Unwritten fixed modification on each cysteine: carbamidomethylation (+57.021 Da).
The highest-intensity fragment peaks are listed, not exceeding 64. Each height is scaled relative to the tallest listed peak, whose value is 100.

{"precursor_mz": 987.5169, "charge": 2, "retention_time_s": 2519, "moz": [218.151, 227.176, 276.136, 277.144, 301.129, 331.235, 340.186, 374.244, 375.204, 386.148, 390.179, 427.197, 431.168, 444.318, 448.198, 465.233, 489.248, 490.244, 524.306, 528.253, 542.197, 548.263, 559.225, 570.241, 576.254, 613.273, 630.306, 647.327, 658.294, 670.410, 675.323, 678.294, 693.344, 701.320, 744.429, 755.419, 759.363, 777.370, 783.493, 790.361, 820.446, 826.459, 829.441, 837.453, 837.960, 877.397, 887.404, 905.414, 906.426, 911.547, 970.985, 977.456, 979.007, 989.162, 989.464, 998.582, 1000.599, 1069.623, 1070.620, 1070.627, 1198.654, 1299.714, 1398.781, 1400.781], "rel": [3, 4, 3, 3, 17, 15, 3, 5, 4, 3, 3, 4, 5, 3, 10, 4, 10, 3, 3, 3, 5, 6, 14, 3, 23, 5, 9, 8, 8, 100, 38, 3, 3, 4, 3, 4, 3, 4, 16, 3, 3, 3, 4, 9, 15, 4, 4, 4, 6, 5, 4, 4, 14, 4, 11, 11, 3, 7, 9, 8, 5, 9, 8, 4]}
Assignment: WNFQVTEASQIPEIIAK
Confidence: 99%
Monoisotopic mass: 1973.0258 Da
Precursor mass error: -3.3 ppm
Order not shown by the fragments: W1-N2, P12-E13, A16-K17
Assigned peaks: y_2 at 218.15, int. II at 227.18, int. FQ at 276.14, b_2 at 301.13, y_3 at 331.24, int. IPE at 340.19, int. FQV at 375.20, int. NFQ at 390.18, b_3-17 at 431.17, y_4 at 444.32, b_3 at 448.20, int. NFQV at 489.25, int. PEIIA at 524.31, a_4 at 548.26, b_4-17 at 559.23, b_4 at 576.25, a_5 at 647.33, b_5-17 at 658.29, y_6 at 670.41, b_5 at 675.32, y_14-17^2+ at 755.42, y_7 at 783.49, y_15^2+ at 837.45, y_15^2+ isotope at 837.96, b_7-18 at 887.40, b_7 at 905.41, y_8 at 911.55, p-17^2+ at 979.01, y_9 at 998.58, y_10 at 1069.62, y_10 isotope at 1070.62, y_10 isotope at 1070.63, y_11 at 1198.65, y_12 at 1299.71, y_13 at 1398.78

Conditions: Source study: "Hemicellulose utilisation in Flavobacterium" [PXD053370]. The specimen is from Flavobacterium sp. F52. Peptides were produced with trypsin as the protease. These spectra were measured on Orbitrap Fusion.